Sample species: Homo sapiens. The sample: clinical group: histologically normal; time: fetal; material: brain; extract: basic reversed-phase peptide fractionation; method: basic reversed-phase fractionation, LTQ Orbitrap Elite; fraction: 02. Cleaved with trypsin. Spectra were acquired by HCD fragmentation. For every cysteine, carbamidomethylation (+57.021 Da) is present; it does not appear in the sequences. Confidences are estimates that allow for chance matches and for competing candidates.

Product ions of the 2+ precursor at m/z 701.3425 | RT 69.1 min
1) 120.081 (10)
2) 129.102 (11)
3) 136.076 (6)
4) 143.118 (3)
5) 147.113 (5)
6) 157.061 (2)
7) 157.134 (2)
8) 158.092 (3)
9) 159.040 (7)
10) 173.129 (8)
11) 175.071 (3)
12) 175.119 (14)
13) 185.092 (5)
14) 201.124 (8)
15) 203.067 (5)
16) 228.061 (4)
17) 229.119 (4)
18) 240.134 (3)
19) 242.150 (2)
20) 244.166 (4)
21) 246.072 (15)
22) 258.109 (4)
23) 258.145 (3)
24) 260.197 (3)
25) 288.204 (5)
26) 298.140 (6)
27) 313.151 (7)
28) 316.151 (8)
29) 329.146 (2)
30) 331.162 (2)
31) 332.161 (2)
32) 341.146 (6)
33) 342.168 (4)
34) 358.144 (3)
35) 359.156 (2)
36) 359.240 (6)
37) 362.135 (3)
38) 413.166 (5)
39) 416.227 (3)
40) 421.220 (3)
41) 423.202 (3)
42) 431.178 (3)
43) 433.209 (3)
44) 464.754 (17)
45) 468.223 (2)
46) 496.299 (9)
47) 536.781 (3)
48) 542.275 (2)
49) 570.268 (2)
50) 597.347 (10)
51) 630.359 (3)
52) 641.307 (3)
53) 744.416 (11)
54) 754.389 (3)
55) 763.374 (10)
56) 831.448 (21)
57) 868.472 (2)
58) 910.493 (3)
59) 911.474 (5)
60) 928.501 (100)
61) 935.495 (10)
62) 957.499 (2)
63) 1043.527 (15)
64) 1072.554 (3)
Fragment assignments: 175.119 = y1, 288.204 = y2, 359.240 = y3, 496.299 = y4, 597.347 = y5, 744.416 = y6, 831.448 = y7, 416.227 = y7++, 928.501 = y8, 464.754 = y8++, 1043.527 = y9, 159.040 = b1, 246.072 = b2, 359.156 = b3, 158.092 = y1-NH3, 910.493 = y8-H2O, 911.474 = y8-NH3, 228.061 = b2-H2O, 341.146 = b3-H2O, 331.162 = a3, 173.129 = SL-CO internal, 185.092 = PS internal, 201.124 = SL internal, 229.119 = LD internal, 298.140 = SLD-H2O internal, 316.151 = SLD internal, 332.161 = PSF internal, 433.209 = PSFT internal, 570.268 = PSFTH internal, 641.307 = PSFTHA internal, 120.081 = immonium F
Putative IDs:
1. (carb)-DSLDPSFTHALR	99%
Precursor mass error: +1.4 ppm
Bond coverage: 11 of 11
Protein: KH domain-containing, RNA-binding, signal transduction-associated protein 3 (KHDRBS3, O75525)
Position in protein: 14-25
Protein's organism: Homo sapiens
Order not fixed by the main ion series: none